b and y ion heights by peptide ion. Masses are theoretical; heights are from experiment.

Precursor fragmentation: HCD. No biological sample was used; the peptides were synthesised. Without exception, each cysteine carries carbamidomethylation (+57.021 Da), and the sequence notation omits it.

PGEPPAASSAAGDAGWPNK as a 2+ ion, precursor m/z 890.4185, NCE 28
* 155.081; 0.02 [b2]
* 261.156; 0.01 [y2]
* 284.124; 0.09 [b3]
* 358.208; 0.25 [y3]
* 381.177; 0.06 [b4]
* 544.288; 0.01 [y4]
* 549.267; 0.05 [b6]
* 601.309; 0.02 [y5]
* 620.304; 0.07 [b7]
* 672.346; 0.08 [y6]
* 700.334; 0.02 [y15++]
* 707.336; 0.03 [b8]
* 748.860; 1.00 [y16++]
* 794.368; 0.01 [b9]
* 813.381; 0.01 [y17++]
* 844.395; 0.03 [y8]
* 865.405; 0.02 [b10]
* 915.432; 0.03 [y9]
* 936.442; 0.02 [b11]
* 986.469; 0.02 [y10]
* 1073.501; 0.03 [y11]
* 1108.491; 0.04 [b13]
* 1160.533; 0.08 [y12]
* 1231.570; 0.05 [y13]
* 1236.549; 0.02 [b15]
* 1302.607; 0.01 [y14]
* 1399.660; 0.07 [y15]
* 1422.628; 0.07 [b16]
* 1496.713; 0.04 [y16]

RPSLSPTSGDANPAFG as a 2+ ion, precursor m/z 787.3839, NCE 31
* 223.108; 0.26 [y2]
* 254.161; 0.04 [b2]
* 294.145; 0.03 [y3]
* 391.198; 0.46 [y4]
* 454.277; 0.05 [b4]
* 499.749; 0.17 [b10++]
* 505.241; 0.02 [y5]
* 535.267; 0.20 [b11++]
* 541.309; 0.13 [b5]
* 592.289; 0.46 [b12++]
* 640.815; 0.39 [b13++]
* 676.334; 0.26 [b14++]
* 739.410; 0.08 [b7]
* 749.868; 0.05 [b15++]
* 826.442; 0.05 [b8]
* 883.463; 0.03 [b9]
* 998.490; 0.15 [b10]
* 1033.458; 0.01 [y11]
* 1069.527; 0.20 [b11]
* 1183.570; 1.00 [b12]
* 1351.660; 0.12 [b14]

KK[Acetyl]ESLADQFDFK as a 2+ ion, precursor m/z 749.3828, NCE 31
* 147.113; 0.40 [y1]
* 294.181; 1.00 [y2]
* 299.208; 0.36 [b2]
* 407.719; 0.04 [b7++]
* 409.208; 0.30 [y3]
* 428.250; 0.19 [b3]
* 471.748; 0.01 [b8++]
* 515.282; 0.05 [b4]
* 556.277; 0.17 [y4]
* 602.796; 0.01 [b10++]
* 628.366; 0.13 [b5]
* 684.335; 0.21 [y5]
* 685.335; 0.24 [y11++]
* 699.404; 0.16 [b6]
* 799.362; 0.11 [y6]
* 814.430; 0.18 [b7]
* 870.399; 0.17 [y7]
* 942.489; 0.07 [b8]
* 983.483; 0.06 [y8]
* 1070.515; 0.12 [y9]
* 1089.557; 0.02 [b9]
* 1199.558; 0.14 [y10]
* 1204.584; 0.10 [b10]
* 1369.663; 0.04 [y11]

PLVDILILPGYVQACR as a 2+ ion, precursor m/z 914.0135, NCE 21
* 211.144; 0.04 [b2]
* 310.213; 0.04 [b3]
* 335.150; 0.01 [y2]
* 425.239; 0.12 [b4]
* 534.245; 0.02 [y4]
* 538.324; 0.18 [b5]
* 633.314; 0.01 [y5]
* 651.408; 0.29 [b6]
* 764.492; 0.39 [b7]
* 796.377; 0.02 [y6]
* 853.398; 0.03 [y7]
* 877.576; 0.44 [b8]
* 950.451; 1.00 [y8]
* 974.628; 0.01 [b9]
* 1063.535; 0.40 [y9]
* 1176.619; 0.23 [y10]
* 1289.703; 0.15 [y11]
* 1402.787; 0.03 [y12]
* 1517.814; 0.03 [y13]